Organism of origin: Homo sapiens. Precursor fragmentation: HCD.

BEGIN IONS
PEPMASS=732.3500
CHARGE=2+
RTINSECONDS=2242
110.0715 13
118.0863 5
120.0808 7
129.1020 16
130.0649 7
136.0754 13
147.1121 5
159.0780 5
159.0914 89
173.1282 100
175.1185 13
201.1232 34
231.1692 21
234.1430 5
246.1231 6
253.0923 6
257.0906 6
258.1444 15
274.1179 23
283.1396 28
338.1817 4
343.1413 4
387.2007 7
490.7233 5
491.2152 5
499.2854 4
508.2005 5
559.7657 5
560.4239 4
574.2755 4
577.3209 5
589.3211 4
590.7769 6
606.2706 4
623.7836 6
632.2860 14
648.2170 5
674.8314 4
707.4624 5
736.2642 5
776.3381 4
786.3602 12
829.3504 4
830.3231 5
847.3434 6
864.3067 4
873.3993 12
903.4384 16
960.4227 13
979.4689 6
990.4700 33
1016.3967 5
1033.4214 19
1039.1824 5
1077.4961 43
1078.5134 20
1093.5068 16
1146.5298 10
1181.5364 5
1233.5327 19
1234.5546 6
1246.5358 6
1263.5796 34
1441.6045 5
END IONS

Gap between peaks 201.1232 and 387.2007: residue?
They sit 186.0775 apart, and that matches tryptophan (W) (residue mass 186.0793).

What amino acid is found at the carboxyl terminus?
Valine, symbol V.

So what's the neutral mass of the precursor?
1462.685 Da; that is (m/z − 1.00728) times 2.

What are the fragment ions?
118.0863: y1; 231.1692: y2; 903.4384: y8; 990.4700: y9; 1077.4961: y10; 1263.5796: y11; 201.1232: b2; 387.2007: b3; 1233.5327: b11; 623.7836: y11-NH3²⁺; 830.3231: b8-H2O; 173.1282: a2; 246.1231: int WS-CO; 258.1444: int KE; 274.1179: int WS; 499.2854: int KEQL; 159.0914: imm W

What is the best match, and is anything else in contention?
1. TVWSSGDDKEQLV (confident)

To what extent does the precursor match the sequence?
The expected m/z is 732.3543, making the error -5.8 ppm.